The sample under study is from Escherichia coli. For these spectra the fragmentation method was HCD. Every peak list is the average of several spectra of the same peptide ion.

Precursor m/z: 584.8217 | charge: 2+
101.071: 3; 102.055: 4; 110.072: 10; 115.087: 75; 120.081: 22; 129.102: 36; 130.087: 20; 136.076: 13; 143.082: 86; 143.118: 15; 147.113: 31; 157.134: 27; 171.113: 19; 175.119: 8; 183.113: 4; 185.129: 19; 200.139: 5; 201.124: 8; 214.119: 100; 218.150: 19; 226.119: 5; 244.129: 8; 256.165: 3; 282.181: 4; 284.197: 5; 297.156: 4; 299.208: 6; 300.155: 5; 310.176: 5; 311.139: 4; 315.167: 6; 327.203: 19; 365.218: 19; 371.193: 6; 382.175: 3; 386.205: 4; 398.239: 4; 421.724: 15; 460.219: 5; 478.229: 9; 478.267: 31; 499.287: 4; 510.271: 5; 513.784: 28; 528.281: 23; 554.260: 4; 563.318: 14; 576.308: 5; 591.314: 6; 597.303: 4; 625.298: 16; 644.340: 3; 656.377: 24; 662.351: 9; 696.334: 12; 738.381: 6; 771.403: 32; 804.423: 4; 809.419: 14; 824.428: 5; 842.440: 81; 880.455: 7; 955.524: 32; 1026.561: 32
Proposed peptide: (+43.01)-VALADKYFAK (prob. 99%)
Calculated mass: 1167.6288 Da
Explained intensity: 83%
From protein: Small ribosomal subunit protein uS14 (rpsN, P0AG59)
Location: 14-23
Order not shown by the fragments: none
Peak annotations: 147.113 y1 | 218.150 y2 | 365.218 y3 | 528.281 y4 | 656.377 y5 | 771.403 y6 | 386.205 y6++ | 842.440 y7 | 421.724 y7++ | 955.524 y8 | 478.267 y8++ | 1026.561 y9 | 513.784 y9++ | 143.082 b1 | 214.119 b2 | 327.203 b3 | 398.239 b4 | 804.423 b7 | 129.102 y1-H2O | 130.087 y1-NH3 | 200.139 y2-H2O | 201.124 y2-NH3 | 510.271 y4-H2O | 824.428 y7-H2O | 115.087 a1 | 299.208 a3 | 576.308 prec-NH3++ | 157.134 int AL-CO | 185.129 int AL | 244.129 int DK | 256.165 int ALA | 300.155 int LAD | 311.139 int YF | 315.167 int ADK | 371.193 int ALAD | 382.175 int YFA | 478.229 int ADKY | 554.260 int DKYF | 120.081 immonium F | 136.076 immonium Y